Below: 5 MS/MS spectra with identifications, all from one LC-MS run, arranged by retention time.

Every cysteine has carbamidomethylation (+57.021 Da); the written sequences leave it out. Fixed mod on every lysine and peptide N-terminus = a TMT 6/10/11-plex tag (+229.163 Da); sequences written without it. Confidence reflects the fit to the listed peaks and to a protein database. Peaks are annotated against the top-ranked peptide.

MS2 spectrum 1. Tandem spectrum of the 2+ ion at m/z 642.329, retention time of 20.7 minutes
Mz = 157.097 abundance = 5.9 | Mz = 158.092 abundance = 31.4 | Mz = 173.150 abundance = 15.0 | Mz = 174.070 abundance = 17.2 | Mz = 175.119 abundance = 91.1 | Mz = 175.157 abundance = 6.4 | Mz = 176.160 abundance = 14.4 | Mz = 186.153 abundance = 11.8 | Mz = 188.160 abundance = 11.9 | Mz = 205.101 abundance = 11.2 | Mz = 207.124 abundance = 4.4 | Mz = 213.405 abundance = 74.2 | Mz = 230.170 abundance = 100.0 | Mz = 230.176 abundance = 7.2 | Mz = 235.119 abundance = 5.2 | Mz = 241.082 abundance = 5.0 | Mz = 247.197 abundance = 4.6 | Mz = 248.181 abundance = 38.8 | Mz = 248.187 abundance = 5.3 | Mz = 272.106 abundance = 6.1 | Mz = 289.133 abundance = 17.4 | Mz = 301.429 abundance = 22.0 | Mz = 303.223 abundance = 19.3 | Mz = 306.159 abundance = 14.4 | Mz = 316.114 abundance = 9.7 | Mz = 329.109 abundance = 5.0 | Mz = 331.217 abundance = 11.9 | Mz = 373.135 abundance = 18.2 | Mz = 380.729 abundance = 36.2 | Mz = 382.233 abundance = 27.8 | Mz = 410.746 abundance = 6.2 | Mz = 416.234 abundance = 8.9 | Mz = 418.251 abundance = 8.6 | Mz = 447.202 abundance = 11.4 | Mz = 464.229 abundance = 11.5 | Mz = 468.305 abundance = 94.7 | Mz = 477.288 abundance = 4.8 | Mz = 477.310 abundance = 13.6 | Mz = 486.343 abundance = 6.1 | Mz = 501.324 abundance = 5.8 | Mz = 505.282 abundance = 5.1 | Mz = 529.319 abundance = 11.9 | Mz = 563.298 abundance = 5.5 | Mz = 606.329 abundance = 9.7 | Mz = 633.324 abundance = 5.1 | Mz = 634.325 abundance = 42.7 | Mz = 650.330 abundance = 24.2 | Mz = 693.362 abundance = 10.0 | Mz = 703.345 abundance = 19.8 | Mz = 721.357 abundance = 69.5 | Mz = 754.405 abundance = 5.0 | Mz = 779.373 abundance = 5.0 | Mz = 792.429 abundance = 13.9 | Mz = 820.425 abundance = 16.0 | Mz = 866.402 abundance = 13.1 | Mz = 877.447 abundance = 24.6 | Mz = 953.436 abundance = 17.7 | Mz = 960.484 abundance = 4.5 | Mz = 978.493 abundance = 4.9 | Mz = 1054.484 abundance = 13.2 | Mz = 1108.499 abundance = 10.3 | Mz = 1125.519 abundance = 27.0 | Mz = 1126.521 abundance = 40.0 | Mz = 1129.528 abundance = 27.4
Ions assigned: 175.119 (y1 +R), 306.159 (y2 +M), 464.229 (y4 +GT), 563.298 (y5 +V), 650.330 (y6 +S), 779.373 (y7 +E), 866.402 (y8 +S), 953.436 (y9 +S), 331.217 (b1 +T), 418.251 (b2 +S), 505.282 (b3 +S), 634.325 (b4 +E), 721.357 (b5 +S), 820.425 (b6 +V), 877.447 (b7 +G), 978.493 (b8 +T), 158.092 (y1-NH3), 289.133 (y2-NH3), 447.202 (y4-NH3), 703.345 (b5-H2O), 960.484 (b8-H2O), 303.223 (a1), 477.288 (a3), 606.329 (a4), 693.362 (a5), 792.429 (a6), 633.324 (p-H2O 2+), 230.170 (intact tag)
Assignment: TSSESVGTMR - 99%
Species: Mus musculus; Observed mass: 1282.643 Da; Order taken from the database: none

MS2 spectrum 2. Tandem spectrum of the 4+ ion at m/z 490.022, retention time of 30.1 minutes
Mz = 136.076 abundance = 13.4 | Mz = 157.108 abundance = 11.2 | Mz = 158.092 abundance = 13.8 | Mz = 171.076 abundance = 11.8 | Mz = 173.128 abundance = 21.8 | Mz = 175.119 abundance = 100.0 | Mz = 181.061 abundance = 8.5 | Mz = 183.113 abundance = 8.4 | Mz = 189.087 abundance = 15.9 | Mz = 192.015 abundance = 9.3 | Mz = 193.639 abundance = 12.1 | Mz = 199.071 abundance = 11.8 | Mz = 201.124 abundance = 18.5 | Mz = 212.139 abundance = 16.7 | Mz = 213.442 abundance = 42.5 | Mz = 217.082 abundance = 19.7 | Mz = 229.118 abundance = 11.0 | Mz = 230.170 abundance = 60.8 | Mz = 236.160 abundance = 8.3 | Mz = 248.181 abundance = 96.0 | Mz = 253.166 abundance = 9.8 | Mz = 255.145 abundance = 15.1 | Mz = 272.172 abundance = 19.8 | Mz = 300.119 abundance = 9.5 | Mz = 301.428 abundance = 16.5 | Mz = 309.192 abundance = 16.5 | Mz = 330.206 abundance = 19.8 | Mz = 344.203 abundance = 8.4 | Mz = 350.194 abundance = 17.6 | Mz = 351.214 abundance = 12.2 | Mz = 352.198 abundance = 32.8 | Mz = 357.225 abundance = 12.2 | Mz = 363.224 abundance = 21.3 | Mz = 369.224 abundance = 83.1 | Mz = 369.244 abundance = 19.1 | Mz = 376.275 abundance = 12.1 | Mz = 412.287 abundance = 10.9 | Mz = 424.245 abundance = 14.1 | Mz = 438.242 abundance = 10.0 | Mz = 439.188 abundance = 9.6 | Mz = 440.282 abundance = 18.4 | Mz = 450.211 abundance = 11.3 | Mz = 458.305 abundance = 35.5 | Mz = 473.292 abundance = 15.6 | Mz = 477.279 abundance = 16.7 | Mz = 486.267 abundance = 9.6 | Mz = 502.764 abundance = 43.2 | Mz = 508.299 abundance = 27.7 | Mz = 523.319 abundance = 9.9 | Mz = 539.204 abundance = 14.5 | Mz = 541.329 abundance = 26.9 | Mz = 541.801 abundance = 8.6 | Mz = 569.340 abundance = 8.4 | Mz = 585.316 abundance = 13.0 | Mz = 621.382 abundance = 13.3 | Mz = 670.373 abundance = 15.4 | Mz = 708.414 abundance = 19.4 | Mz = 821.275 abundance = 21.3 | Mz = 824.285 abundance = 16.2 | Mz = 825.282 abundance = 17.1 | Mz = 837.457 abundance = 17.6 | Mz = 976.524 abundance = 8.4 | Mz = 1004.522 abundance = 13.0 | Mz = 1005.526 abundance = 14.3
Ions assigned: 175.119 (y1 +R), 272.172 (y2 +P), 369.224 (y3 +P), 363.224 (y6 2+ +SLR), 477.279 (y8 2+ +VE), 541.801 (y9 2+ +E), 585.316 (y10 2+ +S), 193.639 (b1 2+ +R), 344.203 (b4 2+ +ATE), 438.242 (b6 2+ +TS), 1004.522 (b7 +E), 502.764 (b7 2+), 157.108 (y1-H2O), 158.092 (y1-NH3), 255.145 (y2-NH3), 351.214 (y3-H2O), 352.198 (y3-NH3), 508.299 (y4-NH3), 621.382 (y5-NH3), 708.414 (y6-NH3), 837.457 (y7-NH3), 440.282 (b2-NH3), 541.329 (b3-NH3), 670.373 (b4-NH3), 976.524 (a7), 171.076 (int(TS-H2O)), 173.128 (int(SL-CO)), 183.113 (int(SL-H2O)), 189.087 (int(TS)), 199.071 (int(SE-H2O)), 201.124 (int(SL)), 217.082 (int(SE)), 229.118 (int(EV)), 357.225 (int(SLR)), 486.267 (int(ESLR)), 230.170 (intact tag), 1005.526 (b7 iso1)
Assignment: RATETSEVESLRPPR - 99%
Species: Mus musculus; Observed mass: 1956.059 Da; Order taken from the database: A2-E4, V8-E9, S10-R12

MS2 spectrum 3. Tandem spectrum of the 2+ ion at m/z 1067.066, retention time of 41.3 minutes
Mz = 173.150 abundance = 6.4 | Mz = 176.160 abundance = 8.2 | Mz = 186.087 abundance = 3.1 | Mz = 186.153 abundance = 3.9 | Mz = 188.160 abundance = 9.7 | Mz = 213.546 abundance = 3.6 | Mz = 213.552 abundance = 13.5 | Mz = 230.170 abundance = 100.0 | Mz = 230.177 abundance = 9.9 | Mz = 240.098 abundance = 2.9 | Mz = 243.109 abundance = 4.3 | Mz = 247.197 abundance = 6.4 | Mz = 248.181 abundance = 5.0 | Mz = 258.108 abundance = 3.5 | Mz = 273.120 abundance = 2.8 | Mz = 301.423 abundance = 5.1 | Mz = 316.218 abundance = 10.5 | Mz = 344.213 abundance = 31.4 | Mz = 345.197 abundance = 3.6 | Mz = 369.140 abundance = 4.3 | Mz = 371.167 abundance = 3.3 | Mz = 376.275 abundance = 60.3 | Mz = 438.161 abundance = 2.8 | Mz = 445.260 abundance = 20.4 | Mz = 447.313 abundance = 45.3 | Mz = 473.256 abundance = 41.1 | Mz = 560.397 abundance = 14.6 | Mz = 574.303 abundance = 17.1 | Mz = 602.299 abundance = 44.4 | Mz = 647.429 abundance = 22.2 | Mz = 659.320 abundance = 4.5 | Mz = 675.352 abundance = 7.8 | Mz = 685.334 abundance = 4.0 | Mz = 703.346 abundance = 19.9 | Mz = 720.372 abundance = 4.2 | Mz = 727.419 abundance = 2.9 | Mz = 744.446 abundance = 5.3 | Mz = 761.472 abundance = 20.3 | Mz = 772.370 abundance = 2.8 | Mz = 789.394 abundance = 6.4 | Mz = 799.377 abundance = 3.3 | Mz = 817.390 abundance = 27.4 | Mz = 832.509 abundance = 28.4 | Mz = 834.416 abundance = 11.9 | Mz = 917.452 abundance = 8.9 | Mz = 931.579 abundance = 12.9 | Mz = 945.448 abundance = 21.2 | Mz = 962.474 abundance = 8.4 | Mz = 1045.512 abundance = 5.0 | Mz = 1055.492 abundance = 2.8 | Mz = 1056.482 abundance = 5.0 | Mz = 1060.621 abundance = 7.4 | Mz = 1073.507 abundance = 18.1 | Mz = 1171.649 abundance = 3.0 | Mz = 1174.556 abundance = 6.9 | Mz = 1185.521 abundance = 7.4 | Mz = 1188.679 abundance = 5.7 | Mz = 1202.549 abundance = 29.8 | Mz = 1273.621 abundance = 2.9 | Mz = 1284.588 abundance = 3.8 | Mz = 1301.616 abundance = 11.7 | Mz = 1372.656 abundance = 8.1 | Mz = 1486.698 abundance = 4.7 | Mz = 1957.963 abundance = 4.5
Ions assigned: 376.275 (y1 +K), 447.313 (y2 +A), 560.397 (y3 +L), 647.429 (y4 +S), 761.472 (y5 +N), 832.509 (y6 +A), 931.579 (y7 +V), 1060.621 (y8 +E), 1188.679 (y9 +Q), 344.213 (b1 +N), 473.256 (b2 +E), 602.299 (b3 +E), 703.346 (b4 +T), 817.390 (b5 +N), 945.448 (b6 +Q), 1073.507 (b7 +Q), 1202.549 (b8 +E), 1301.616 (b9 +V), 1372.656 (b10 +A), 1486.698 (b11 +N), 744.446 (y5-NH3), 1171.649 (y9-NH3), 685.334 (b4-H2O), 799.377 (b5-H2O), 1055.492 (b7-H2O), 1056.482 (b7-NH3), 1185.521 (b8-NH3), 1284.588 (b9-NH3), 316.218 (a1), 445.260 (a2), 574.303 (a3), 675.352 (a4), 789.394 (a5), 917.452 (a6), 1045.512 (a7), 1174.556 (a8), 1273.621 (a9), 186.087 (int(AN)), 240.098 (int(QE-H2O)), 243.109 (int(NQ)), 258.108 (int(QE)), 273.120 (int(ANS)), 371.167 (int(NQQ)), 230.170 (intact tag)
Assignment: NEETNQQEVANSLAK - 99%
Species: Mus musculus; Observed mass: 2132.117 Da; Order taken from the database: none

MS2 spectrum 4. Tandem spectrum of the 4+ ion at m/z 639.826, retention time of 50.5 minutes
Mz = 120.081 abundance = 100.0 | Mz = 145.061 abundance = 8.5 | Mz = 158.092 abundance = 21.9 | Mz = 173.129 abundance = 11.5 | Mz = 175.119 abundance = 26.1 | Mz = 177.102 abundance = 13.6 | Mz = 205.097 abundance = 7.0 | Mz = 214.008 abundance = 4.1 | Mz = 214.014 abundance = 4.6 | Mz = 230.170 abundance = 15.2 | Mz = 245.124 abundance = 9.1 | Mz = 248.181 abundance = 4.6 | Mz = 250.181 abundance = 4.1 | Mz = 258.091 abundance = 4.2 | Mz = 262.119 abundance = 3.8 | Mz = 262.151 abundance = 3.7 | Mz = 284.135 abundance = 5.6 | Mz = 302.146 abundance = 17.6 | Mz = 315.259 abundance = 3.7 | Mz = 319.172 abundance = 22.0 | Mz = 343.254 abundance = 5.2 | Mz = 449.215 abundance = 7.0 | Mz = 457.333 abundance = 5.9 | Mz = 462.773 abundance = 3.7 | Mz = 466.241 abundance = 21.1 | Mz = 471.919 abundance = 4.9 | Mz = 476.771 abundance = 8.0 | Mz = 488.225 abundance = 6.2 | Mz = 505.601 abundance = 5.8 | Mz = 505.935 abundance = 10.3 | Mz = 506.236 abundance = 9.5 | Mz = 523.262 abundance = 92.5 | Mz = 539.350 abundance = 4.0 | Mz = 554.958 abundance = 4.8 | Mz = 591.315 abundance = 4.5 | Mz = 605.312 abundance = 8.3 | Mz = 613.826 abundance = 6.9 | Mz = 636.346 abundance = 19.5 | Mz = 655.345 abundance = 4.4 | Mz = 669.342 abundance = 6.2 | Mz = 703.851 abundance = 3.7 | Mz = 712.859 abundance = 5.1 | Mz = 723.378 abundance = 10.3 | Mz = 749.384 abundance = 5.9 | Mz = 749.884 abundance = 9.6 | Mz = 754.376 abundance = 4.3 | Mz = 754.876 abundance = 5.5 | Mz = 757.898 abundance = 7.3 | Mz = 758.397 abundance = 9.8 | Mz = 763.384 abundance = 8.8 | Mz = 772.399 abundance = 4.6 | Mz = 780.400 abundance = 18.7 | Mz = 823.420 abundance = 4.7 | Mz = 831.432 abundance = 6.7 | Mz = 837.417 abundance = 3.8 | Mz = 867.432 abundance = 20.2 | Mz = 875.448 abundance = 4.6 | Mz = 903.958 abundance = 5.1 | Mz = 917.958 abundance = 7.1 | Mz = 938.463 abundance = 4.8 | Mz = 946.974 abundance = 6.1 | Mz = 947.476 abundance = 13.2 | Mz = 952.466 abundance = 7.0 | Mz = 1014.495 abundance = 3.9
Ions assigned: 175.119 (y1 +R), 262.151 (y2 +S), 319.172 (y3 +G), 466.241 (y4 +F), 523.262 (y5 +G), 636.346 (y6 +L), 723.378 (y7 +S), 780.400 (y8 +G), 867.432 (y9 +S), 1014.495 (y10 +F), 343.254 (b1 +I), 250.181 (b2 2+ +R), 613.826 (b8 2+), 158.092 (y1-NH3), 245.124 (y2-NH3), 302.146 (y3-NH3), 449.215 (y4-NH3), 506.236 (y5-NH3), 539.350 (b3-NH3), 476.771 (b6-NH3 2+), 605.312 (b8-NH3 2+), 669.342 (b9-NH3 2+), 712.859 (b10-NH3 2+), 952.466 (b15-NH3 2+), 315.259 (a1), 145.061 (int(SG)), 177.102 (int(GF-CO)), 205.097 (int(GF)), 258.091 (int(PC)), 262.119 (int(GFG)), 120.081 (immonium F), 230.170 (intact tag)
Assignment: IRGPCRPCQSTFSGSLGFGSR - 99%
Species: Mus musculus; Observed mass: 2555.275 Da; Order taken from the database: G3-C8, Q9-T11

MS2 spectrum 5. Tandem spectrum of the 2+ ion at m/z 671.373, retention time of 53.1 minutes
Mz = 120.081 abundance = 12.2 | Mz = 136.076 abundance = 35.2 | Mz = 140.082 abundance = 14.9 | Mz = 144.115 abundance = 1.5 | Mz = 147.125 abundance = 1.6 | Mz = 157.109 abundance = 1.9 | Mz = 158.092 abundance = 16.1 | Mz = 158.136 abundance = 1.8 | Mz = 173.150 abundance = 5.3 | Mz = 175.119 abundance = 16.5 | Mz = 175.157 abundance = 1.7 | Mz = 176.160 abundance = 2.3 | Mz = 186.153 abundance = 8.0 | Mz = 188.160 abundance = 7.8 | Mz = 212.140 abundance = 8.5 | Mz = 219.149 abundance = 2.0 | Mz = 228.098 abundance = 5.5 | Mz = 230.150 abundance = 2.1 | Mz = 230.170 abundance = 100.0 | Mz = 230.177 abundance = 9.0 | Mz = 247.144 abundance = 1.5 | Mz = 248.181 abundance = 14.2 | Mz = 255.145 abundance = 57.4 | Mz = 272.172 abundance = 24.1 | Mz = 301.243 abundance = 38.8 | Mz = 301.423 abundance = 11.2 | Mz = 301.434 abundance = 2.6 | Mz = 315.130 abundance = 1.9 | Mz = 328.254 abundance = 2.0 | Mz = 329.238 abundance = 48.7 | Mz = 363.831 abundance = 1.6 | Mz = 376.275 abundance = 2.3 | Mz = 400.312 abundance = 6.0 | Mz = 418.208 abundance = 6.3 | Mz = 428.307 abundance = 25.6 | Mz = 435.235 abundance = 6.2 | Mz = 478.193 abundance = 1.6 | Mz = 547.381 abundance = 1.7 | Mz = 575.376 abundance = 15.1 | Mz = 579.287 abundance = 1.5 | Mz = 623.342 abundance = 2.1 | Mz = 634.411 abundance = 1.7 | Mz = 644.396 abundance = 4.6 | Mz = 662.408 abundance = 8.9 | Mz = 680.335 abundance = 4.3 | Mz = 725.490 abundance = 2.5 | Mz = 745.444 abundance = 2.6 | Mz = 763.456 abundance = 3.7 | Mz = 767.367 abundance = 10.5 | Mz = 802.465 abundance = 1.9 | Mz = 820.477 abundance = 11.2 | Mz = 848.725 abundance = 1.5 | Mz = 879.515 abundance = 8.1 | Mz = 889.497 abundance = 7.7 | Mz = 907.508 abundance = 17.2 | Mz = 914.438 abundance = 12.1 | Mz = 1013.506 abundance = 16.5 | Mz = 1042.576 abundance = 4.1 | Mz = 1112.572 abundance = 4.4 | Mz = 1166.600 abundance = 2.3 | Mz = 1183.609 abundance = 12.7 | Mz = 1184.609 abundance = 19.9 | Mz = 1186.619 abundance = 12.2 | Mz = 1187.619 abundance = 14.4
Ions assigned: 175.119 (y1 +R), 272.172 (y2 +P), 435.235 (y3 +Y), 579.287 (y5 +GS), 680.335 (y6 +T), 767.367 (y7 +S), 914.438 (y8 +F), 1013.506 (y9 +V), 329.238 (b1 +V), 428.307 (b2 +V), 575.376 (b3 +F), 662.408 (b4 +S), 763.456 (b5 +T), 820.477 (b6 +G), 907.508 (b7 +S), 157.109 (y1-H2O), 158.092 (y1-NH3), 255.145 (y2-NH3), 418.208 (y3-NH3), 644.396 (b4-H2O), 745.444 (b5-H2O), 802.465 (b6-H2O), 889.497 (b7-H2O), 301.243 (a1), 400.312 (a2), 547.381 (a3), 634.411 (a4), 879.515 (a7), 219.149 (int(VF-CO)), 247.144 (int(VF)), 120.081 (immonium F), 136.076 (immonium Y), 230.170 (intact tag)
Assignment: VVFSTGSYPR - 99%
Observed mass: 1340.731 Da; Order taken from the database: none

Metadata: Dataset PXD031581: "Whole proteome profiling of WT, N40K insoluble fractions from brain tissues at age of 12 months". Origin (species): Mus musculus. Peptides were produced with trypsin as the protease. Mass spectrometer: Q Exactive HF. Fragmentation method: HCD.